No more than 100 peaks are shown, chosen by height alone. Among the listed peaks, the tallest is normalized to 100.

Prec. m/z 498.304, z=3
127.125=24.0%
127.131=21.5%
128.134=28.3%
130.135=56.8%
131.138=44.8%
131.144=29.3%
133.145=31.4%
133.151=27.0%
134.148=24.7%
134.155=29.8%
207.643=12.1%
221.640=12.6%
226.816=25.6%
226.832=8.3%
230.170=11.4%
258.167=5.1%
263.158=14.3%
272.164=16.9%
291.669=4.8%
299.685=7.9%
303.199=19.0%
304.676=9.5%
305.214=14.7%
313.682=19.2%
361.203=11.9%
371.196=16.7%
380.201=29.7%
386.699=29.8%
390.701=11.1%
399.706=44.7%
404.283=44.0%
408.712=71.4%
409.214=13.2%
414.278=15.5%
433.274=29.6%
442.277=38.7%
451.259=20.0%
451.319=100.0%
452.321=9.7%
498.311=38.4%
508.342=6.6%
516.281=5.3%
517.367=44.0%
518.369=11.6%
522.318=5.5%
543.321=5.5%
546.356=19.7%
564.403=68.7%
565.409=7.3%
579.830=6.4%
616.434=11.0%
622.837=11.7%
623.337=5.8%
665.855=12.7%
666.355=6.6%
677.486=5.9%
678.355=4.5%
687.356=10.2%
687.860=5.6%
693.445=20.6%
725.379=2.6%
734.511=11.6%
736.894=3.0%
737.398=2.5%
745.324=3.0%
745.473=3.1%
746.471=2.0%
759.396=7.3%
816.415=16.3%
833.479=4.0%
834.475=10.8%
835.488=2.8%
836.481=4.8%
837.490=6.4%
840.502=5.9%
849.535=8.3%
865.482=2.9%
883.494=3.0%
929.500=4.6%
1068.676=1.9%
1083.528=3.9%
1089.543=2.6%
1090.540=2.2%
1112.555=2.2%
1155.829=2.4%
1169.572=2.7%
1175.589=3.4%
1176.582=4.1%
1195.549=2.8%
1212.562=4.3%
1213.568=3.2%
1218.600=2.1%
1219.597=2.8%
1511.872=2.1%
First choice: [TMTpro]-HTTDGLLK[TMTpro] - 99%
Elemental formula: C54[13C]14H115N13[15N]4O19
Theoretical neutral mass: 1491.8906 Da
Bond coverage: 7 of 7
Observed mass: 1491.890 Da
Residues whose order the peaks leave open: none
Matched peaks: 127.13: reporter; 127.13: reporter; 128.13: reporter; 130.14: reporter; 131.14: reporter; 131.14: reporter; 133.15: reporter; 133.15: reporter; 134.15: reporter; 134.16: reporter; 221.64: b1++; 263.16: b2-H2O++; 272.16: b2++; 305.21: whole tag; 313.68: b3-H2O++; 371.20: b4-H2O++; 380.20: b4++; 399.71: b5-H2O++; 408.71: b5++; 409.21: b5++ 13C; 414.28: a1+; 442.28: b1+; 451.32: y1+; 452.32: y1+ 13C; 543.32: b2+; 564.40: y2+; 565.41: y2+ 13C; 677.49: y3+; 734.51: y4+; 759.40: b4+; 816.42: b5+; 849.54: y5+; 929.50: b6+

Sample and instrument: The protein sample was treated with trypsin for digestion. The mass spectrometer was Orbitrap Fusion Lumos.